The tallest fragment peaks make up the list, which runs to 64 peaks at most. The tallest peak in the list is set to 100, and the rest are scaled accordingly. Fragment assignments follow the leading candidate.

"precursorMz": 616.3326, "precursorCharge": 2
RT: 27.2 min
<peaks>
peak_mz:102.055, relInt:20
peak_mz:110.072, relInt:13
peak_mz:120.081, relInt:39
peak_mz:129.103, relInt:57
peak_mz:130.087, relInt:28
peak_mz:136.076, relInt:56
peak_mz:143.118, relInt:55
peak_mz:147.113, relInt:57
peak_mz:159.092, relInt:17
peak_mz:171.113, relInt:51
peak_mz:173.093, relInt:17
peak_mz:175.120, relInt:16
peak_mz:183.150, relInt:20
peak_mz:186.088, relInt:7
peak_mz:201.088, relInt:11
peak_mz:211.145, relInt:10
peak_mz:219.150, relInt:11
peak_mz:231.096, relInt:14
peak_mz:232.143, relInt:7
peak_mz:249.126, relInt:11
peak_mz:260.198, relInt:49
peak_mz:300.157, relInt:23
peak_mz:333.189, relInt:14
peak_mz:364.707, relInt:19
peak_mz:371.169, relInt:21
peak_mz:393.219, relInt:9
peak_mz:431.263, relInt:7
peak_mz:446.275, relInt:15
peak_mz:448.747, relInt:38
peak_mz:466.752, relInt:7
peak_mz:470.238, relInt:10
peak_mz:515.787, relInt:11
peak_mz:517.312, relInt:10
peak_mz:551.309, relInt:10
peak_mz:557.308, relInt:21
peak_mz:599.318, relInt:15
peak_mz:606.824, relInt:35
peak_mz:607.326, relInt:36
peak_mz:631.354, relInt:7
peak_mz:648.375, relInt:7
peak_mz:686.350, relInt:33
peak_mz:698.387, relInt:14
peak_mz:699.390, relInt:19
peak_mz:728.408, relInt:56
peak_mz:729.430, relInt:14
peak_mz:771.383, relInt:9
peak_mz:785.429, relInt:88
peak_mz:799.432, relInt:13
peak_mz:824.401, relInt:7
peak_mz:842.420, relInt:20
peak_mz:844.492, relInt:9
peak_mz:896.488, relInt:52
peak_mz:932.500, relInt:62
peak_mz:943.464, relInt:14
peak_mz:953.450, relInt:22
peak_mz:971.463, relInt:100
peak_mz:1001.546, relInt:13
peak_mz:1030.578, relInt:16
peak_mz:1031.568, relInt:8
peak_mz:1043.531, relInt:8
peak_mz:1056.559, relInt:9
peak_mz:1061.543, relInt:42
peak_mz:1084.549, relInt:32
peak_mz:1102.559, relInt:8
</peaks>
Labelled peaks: 175.12 (y1) | 232.14 (y2) | 333.19 (y3) | 446.28 (y4) | 517.31 (y5) | 631.35 (y6) | 728.41 (y7) | 364.71 (y7^2) | 785.43 (y8) | 393.22 (y8^2) | 932.50 (y9) | 466.75 (y9^2) | 1061.54 (y10) | 171.11 (b2) | 300.16 (b3) | 1043.53 (y10-H2O) | 143.12 (a2) | 607.33 (precursor-H2O^2) | 102.06 (imm(E)) | 120.08 (imm(F))
Potential peptides:
#1 AVEFGPNALTGR, 99%
Modifications: none
Theoretical neutral mass: 1230.6357 Da
Matched intensity: 38%
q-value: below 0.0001
Protein match: Cation-transporting ATPase, E1-E2 family (DVU_1993, Q72AJ9)
Protein positions: 38-49
Taxon: Nitratidesulfovibrio vulgaris
Observed mass: 1230.651 Da
Apparently also in the isolation window: DGYPIEGPLDR/2 at m/z 616.31, with 557.31 (y5) | 686.35 (y6) | 799.43 (y7) | 896.49 (y8)

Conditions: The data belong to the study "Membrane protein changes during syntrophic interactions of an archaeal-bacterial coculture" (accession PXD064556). Organisms in this study: Nitratidesulfovibrio vulgaris str. Hildenborough and Methanococcus maripaludis S2. Experimental condition: material: whole cells; medium: CCMA medium, anaerobic, 37 °C; time: stationary phase. The enzyme used for digestion was trypsin. Fragmentation was carried out by HCD, with Orbitrap Exploris 480 as the instrument.